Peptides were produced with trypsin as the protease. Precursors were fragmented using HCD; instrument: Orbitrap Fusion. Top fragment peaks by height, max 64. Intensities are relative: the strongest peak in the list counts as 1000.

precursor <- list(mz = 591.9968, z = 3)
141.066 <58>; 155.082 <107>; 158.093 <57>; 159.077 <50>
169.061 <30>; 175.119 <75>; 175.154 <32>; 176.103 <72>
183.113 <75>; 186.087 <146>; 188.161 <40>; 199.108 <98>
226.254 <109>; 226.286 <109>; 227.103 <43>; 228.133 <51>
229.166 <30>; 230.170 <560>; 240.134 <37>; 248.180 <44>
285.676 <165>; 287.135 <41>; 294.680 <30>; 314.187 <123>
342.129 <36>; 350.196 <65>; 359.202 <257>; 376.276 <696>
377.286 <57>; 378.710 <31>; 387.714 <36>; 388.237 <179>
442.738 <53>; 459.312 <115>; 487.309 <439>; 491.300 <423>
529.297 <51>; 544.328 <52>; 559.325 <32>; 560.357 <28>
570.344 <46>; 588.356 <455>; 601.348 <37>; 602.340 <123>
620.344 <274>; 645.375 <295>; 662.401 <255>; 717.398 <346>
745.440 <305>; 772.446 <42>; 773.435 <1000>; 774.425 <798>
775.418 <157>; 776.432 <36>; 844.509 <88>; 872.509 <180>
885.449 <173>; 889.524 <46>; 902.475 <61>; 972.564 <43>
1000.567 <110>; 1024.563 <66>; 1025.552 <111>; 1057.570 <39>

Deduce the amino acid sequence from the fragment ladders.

Given a precursor m/z of 591.9968 and a charge of 3+, the neutral mass equals 1772.969 Da.

We read the y series from the C-terminus, starting from water plus a proton (19.018):
y1 376.276: +357.258 = K(+229.16)
y2 491.300: +115.024 = D
y3 620.344: +129.044 = E
y4 717.398: +97.054 = P
y5 774.425: +57.027 = G
y6 902.475: +128.050 = Q
From the last y ion to the intact peptide (MH+): 871.50 = residues left unassigned

From a start of one proton (1.007), the b ions read from the N-terminal end:
b2 388.237: +387.230 = a gap (could be A + S, or G + T, after taking off the terminal +229.16, in either order)
b3 487.309: +99.072 = V
b4 588.356: +101.047 = T
b5 645.375: +57.019 = G
b6 773.435: +128.060 = Q
b7 872.509: +99.074 = V
b8 1000.567: +128.058 = Q
b9 1057.570: +57.003 = G

Putting the steps together: <387.230>VTGQVQGPEDK[+229.1629]. This is not a full sequence.

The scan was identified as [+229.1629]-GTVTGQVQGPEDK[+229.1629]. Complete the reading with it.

387.230 Da is [+229.1629]-GT, whose residues add up to 387.232.
The whole peptide comes to 1772.967 Da, against 1772.969 measured.

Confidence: 99%
Peak labels:
141.066  internal TG-18
155.082  internal GP
158.093  internal GQ-28
159.077  internal TG
186.087  internal GQ
199.108  internal PE-28
227.103  internal PE
228.133  internal QV
230.170  tag ion
287.135  internal TGQ
342.129  internal PED
350.196  y4-18^2
359.202  y4^2
376.276  y1
378.710  y5-18^2
387.714  y5^2
388.237  b2
442.738  y6-18^2
459.312  a3
487.309  b3
491.300  y2
560.357  a4
570.344  b4-18
588.356  b4
602.340  y3-18
620.344  y3
645.375  b5
717.398  y4
745.440  a6
773.435  b6
774.425  y5
844.509  a7
872.509  b7
885.449  y6-17
902.475  y6
972.564  a8
1000.567  b8
1057.570  b9